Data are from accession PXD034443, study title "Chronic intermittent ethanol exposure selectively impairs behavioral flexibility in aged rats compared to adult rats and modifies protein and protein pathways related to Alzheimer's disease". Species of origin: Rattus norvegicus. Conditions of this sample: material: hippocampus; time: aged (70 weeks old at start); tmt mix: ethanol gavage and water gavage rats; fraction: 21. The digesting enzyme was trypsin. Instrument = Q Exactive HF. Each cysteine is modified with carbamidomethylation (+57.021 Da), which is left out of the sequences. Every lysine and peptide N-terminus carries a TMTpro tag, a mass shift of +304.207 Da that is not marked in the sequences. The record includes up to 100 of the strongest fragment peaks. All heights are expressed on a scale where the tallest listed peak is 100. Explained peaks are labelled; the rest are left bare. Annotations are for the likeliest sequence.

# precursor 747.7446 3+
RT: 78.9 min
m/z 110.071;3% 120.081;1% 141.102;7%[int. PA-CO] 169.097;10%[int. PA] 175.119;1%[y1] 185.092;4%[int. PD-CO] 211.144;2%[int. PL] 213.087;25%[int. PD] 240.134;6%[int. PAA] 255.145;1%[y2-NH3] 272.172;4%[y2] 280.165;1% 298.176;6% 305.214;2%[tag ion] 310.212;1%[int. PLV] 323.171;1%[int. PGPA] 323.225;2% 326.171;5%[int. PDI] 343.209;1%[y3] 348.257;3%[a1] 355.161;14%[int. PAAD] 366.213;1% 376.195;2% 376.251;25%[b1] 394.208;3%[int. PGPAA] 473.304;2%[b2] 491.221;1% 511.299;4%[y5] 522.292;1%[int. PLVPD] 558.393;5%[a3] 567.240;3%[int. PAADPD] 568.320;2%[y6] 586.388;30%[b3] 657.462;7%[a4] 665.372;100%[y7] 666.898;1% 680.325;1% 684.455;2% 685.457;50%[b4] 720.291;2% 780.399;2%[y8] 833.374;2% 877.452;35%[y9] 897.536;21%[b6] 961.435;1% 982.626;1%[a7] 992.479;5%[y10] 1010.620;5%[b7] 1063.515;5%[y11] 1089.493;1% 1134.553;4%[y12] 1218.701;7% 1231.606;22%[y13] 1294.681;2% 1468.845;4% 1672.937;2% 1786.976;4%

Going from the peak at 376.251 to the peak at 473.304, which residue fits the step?
They sit 97.053 apart, and that matches proline (P) (residue mass 97.053).

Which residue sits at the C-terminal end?
It is arginine (R).

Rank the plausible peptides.
APLVPDIPAADPDPGPAAPR, confident, 99%

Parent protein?
N-terminal EF-hand calcium-binding protein 2 (Necab2, F1LQY6), residues 43 to 62.

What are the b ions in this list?
b1, b2, b3, b4, b6 and b7.